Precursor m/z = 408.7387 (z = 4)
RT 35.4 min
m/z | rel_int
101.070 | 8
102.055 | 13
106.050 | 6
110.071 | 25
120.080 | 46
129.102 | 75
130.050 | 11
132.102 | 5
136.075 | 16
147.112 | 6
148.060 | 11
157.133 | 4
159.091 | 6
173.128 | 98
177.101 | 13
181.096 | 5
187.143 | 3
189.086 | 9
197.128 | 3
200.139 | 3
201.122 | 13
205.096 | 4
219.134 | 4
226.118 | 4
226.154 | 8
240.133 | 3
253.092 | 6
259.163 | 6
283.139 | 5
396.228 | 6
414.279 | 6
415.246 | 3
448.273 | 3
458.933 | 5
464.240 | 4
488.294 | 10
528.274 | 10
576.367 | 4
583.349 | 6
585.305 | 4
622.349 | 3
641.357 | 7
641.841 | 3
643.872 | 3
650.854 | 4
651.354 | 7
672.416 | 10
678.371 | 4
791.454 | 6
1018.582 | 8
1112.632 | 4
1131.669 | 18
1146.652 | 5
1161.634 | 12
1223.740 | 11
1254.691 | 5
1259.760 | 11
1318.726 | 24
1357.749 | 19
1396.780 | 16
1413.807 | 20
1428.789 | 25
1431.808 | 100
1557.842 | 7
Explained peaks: 101.070 -> Imm-Q, 132.102 -> y(1)+, 173.128 -> a(2)+, 189.086 -> int. TS, 201.122 -> b(2)+, 219.134 -> y(2)+, 240.133 -> b(3)-H2O+, 396.228 -> y(7)++, 448.273 -> y(4)+, 458.933 -> y(12)+++, 576.367 -> y(5)+, 791.454 -> y(7)+, 1018.582 -> y(9)+, 1131.669 -> y(10)+, 1259.760 -> y(11)+, 1357.749 -> y(12)-NH3+, 1396.780 -> b(13)-NH3+, 1413.807 -> b(13)+, 1431.808 -> y(13)+
Best hit: SLGDKINLSQKKTSL [high, 99%]
PTMs: none; Theoretical neutral mass: 1630.9254 Da; Share of listed intensity explained: 44%; From protein: Coatomer subunit beta (Copb1, Q9JIF7); Location: 939-953; Protein's organism: Mus musculus; Precursor neutral mass: 1630.926 Da

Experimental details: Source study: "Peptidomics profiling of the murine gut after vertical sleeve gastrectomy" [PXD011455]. Sample: Mus musculus. Recorded for this sample: extract: 80% acetonitrile supernatant, HLB solid phase extraction, reduced and alkylated peptides. Enzyme: none (no digestion step). Acquisition instrument: Q Exactive.